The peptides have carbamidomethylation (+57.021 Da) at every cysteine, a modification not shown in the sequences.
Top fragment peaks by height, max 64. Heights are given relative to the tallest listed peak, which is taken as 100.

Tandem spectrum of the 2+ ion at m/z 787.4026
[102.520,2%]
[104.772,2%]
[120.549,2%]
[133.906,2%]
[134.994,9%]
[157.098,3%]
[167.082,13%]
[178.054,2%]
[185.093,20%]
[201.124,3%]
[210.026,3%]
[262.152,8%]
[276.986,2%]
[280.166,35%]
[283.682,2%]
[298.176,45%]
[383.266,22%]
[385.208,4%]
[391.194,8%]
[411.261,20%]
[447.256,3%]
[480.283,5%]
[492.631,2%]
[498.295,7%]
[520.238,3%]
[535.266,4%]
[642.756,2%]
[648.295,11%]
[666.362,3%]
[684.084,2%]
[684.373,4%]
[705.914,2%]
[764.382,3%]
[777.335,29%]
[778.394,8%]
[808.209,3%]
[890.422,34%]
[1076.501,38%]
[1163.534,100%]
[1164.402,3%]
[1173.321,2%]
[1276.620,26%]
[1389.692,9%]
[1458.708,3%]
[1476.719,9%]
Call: PSLISWLEQEESR [high]
Monoisotopic mass: 1572.7784 Da | Neutral mass: 1572.791 Da
Annotation:
[102.520,2%] ?
[104.772,2%] ?
[120.549,2%] ?
[133.906,2%] ?
[134.994,9%] ?
[157.098,3%] a2
[167.082,13%] b2-18
[178.054,2%] ?
[185.093,20%] b2
[201.124,3%] int. SL
[210.026,3%] ?
[262.152,8%] y2
[276.986,2%] ?
[280.166,35%] b3-18
[283.682,2%] ?
[298.176,45%] b3
[383.266,22%] a4
[385.208,4%] ?
[391.194,8%] y3
[411.261,20%] b4
[447.256,3%] ?
[480.283,5%] b5-18
[492.631,2%] ?
[498.295,7%] b5
[520.238,3%] y4
[535.266,4%] ?
[642.756,2%] ?
[648.295,11%] y5
[666.362,3%] b6-18
[684.084,2%] ?
[684.373,4%] b6
[705.914,2%] ?
[764.382,3%] ?
[777.335,29%] y6
[778.394,8%] precursor-18^2+
[808.209,3%] ?
[890.422,34%] y7
[1076.501,38%] y8
[1163.534,100%] y9
[1164.402,3%] ?
[1173.321,2%] ?
[1276.620,26%] y10
[1389.692,9%] y11
[1458.708,3%] ?
[1476.719,9%] ?

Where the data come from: The material is from Homo sapiens. Experimental condition: strain: U2OS; material: cells; method: Q Exactive HF; fraction: F3. Digested with trypsin. Precursor fragmentation: HCD.